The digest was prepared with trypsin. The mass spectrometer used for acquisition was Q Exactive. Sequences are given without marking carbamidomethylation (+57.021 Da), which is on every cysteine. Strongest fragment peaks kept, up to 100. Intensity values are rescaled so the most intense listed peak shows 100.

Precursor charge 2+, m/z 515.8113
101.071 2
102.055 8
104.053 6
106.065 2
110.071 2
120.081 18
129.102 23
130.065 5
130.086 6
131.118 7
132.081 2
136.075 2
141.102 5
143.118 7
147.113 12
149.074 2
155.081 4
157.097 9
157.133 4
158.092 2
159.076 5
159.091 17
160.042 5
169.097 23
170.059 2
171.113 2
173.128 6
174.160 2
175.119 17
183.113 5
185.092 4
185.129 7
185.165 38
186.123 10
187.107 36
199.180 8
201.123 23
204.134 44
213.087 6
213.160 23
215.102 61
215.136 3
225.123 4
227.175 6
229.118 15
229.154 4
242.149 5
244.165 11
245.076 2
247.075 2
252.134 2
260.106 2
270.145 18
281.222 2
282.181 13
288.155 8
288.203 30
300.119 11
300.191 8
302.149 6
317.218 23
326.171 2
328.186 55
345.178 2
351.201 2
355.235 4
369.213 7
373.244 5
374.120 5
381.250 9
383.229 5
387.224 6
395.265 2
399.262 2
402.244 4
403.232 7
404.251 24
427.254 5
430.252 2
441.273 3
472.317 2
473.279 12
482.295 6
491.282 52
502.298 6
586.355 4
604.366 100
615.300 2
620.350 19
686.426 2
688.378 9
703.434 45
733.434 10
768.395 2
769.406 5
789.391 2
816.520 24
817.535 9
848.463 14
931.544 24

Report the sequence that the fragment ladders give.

Precursor m/z = 515.8113, charge = 2+, neutral mass = 1029.608 Da.

The y ions, taken from the C-terminus, build up from water plus a proton (19.018):
y1 147.113: +128.095 = K
y2 204.134: +57.021 = G
y3 317.218: +113.084 = L/I
y4 404.251: +87.033 = S
y5 491.282: +87.031 = S
y6 604.366: +113.084 = L/I
y7 703.434: +99.068 = V
y8 816.520: +113.086 = L/I
y9 931.544: +115.024 = D
Gap from the last y ion to MH+: 99.07 = V

b ladder as read from the N-terminus, with a proton (1.007) as the base:
b2 215.102: +214.095 = a gap that could be D + V
b3 328.186: +113.084 = L/I
b4 427.254: +99.068 = V

VDLVISSLGK matches; calculated mass 1029.607 Da. Note that the steps do not separate L from I.

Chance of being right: 99%
Peak assignments: y1-18 129.102, y1-17 130.086, LG-28 internal 143.118, y1 147.113, LG internal 171.113, IS-28 internal 173.128, IS-18 internal 183.113, LV-28 internal 185.165, y2-18 186.123, a2 187.107, IS internal 201.123, y2 204.134, LV internal 213.160, b2 215.102, DL internal 229.118, ISS-18 internal 270.145, ISS internal 288.155, a3 300.191, y3 317.218, b3 328.186, SSLG internal 345.178, y4-17 387.224, a4 399.262, y4 404.251, b4 427.254, DLVI internal 441.273, y5 491.282, y6-18 586.355, y6 604.366, y7 703.434, y8 816.520, y9 931.544